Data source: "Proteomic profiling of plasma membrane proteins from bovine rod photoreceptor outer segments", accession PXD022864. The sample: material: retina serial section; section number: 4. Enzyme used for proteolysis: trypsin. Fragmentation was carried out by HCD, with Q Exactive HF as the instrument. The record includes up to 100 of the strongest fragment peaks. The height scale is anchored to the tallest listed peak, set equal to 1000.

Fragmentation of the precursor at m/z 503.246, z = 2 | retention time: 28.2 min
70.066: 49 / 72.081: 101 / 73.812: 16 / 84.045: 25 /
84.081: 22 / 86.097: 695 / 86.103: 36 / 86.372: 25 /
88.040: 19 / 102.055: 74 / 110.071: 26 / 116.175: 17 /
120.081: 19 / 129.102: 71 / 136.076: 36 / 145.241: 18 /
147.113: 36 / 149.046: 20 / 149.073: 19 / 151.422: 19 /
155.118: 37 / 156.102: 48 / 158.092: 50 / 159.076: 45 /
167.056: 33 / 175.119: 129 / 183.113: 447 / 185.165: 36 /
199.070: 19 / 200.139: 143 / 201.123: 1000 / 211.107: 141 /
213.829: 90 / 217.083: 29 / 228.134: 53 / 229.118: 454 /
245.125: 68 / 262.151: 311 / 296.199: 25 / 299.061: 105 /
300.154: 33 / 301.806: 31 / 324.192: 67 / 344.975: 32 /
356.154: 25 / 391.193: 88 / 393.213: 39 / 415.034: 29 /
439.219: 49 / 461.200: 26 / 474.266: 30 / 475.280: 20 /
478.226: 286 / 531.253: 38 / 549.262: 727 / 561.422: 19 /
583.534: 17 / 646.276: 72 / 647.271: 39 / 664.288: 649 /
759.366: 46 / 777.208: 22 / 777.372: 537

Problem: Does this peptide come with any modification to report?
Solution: Negative.

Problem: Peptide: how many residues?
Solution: Residues: 9.

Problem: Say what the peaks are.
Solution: immonium V at 72.081, immonium E-H2O at 84.045, immonium L/I at 86.097, immonium D at 88.040, a1 at 102.055, y1-NH3 at 158.092, int(AS) at 159.076, y1 at 175.119, int(SE-H2O) at 199.070, a2 at 201.123, b2-H2O at 211.107, int(SE) at 217.083, b2 at 229.118, y2-NH3 at 245.125, y2 at 262.151, int(LDA) at 300.154, b3-H2O at 324.192, y3 at 391.193, b4-H2O at 439.219, y4-NH3 at 461.200, y4 at 478.226, y5-H2O at 531.253, y5 at 549.262, y6-H2O at 646.276, y6 at 664.288, y7-H2O at 759.366, y7 at 777.372

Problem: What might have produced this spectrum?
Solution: EVLDASESR
Reliability: 99%

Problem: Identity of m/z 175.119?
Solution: What appears at m/z 175.119 is y1, namely the last residue (R), charge 1+.

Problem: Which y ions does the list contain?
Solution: y1, y2, y3, y4, y5, y6 and y7.